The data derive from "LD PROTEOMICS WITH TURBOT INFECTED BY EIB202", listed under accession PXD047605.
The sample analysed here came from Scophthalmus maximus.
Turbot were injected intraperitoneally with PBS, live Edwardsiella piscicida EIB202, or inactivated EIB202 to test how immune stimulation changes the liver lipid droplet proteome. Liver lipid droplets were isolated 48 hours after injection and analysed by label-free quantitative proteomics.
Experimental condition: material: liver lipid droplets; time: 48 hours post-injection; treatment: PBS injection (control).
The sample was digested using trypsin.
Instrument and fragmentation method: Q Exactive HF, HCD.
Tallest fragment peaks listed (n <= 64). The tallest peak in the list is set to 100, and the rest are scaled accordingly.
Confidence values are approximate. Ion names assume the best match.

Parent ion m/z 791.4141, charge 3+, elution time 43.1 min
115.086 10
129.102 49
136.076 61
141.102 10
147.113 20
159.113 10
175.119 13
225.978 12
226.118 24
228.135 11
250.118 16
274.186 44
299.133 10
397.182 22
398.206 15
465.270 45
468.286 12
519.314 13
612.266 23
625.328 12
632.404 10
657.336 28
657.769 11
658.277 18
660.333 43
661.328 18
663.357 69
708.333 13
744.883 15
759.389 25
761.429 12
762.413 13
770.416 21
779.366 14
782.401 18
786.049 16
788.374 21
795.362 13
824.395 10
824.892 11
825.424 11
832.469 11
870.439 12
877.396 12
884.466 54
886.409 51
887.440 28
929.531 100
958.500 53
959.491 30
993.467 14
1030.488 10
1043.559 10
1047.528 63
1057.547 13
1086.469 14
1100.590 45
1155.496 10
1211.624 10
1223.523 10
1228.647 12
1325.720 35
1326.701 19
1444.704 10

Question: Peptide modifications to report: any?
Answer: None to report.

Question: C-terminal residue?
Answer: Lysine, symbol K.

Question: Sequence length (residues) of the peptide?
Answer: Its length is 22 residues.

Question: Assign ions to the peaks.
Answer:
y1+	147.113
y5+	519.314
y6+	632.404
y7+	761.429
y8+	832.469
y9+	929.531
y9++	465.270
y10+	1043.559
y11+	1100.590
y12+	1228.647
y13+	1325.720
y13++	663.357
y14++	744.883
b6+	657.336
b7+	770.416
b8+	884.466
b9+	1047.528
y1-H2O+	129.102
y12-NH3+	1211.624
b9-NH3+	1030.488
internal PQ	226.118
internal IN	228.135
internal PSN	299.133
internal PQGN	397.182
internal PSNV	398.206
internal PSNVIN	625.328
imm Y	136.076

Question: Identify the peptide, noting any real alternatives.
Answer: KMPSNVINYPQGNPAELSVSVK (prob. 99%)

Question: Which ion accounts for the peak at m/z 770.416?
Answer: The ion at m/z 770.416 is b7+, corresponding to the first 7 residues (KMPSNVI), charge 1+.

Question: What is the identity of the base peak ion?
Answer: The peak at m/z 929.531 comes from y9+, that is, the last 9 residues (PAELSVSVK), charge 1+.

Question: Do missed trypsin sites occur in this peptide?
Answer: 1 missed: after K1.

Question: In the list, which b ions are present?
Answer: b6, b7, b8 and b9.